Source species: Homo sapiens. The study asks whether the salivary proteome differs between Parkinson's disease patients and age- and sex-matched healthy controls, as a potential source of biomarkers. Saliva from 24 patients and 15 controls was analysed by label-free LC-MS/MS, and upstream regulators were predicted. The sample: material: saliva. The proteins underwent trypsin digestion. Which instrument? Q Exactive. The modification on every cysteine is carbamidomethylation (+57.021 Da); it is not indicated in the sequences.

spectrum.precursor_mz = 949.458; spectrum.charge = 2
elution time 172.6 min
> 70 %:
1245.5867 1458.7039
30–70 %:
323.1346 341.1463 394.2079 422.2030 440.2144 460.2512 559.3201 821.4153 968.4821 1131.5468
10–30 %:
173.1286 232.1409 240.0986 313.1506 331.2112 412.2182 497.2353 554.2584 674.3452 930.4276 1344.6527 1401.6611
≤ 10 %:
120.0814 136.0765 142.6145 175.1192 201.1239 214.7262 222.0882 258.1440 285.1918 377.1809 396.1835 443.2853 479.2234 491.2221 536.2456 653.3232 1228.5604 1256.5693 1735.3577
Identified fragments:
y1	175.1192
y2	232.1409
y3	331.2112
y4	460.2512
y5	559.3201
y6	674.3452
y7	821.4153
y8	968.4821
y9	1131.5468
y10	1245.5867
y11	1344.6527
y12	1401.6611
y13	1458.7039
b2	240.0986
b3	341.1463
b4	440.2144
b5	497.2353
b6	554.2584
b7	653.3232
b9	930.4276
y10-NH3	1228.5604
b2-H2O	222.0882
b3-H2O	323.1346
b4-H2O	422.2030
b5-H2O	479.2234
b6-H2O	536.2456
a3	313.1506
a4	412.2182
int. TV-CO	173.1286
int. TV	201.1239
int. TVG	258.1440
int. VNY	377.1809
immonium F	120.0814
immonium Y	136.0765
Proposed sequence: [-17.0265]-QQTVGGVNYFFDVEVGR
Probability: 0.99
Modified residues: cyclisation to pyroglutamate on the N-terminus
Chemical formula: C86H124N22O27
Explained intensity: 91%
Backbone bonds with an ion: 15 of 16
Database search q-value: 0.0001
From protein: Cystatin-SN (CST1, P01037)
Protein positions: 75-91
Neutral mass: 1896.901 Da
Residues the ladder does not order: Q1-Q2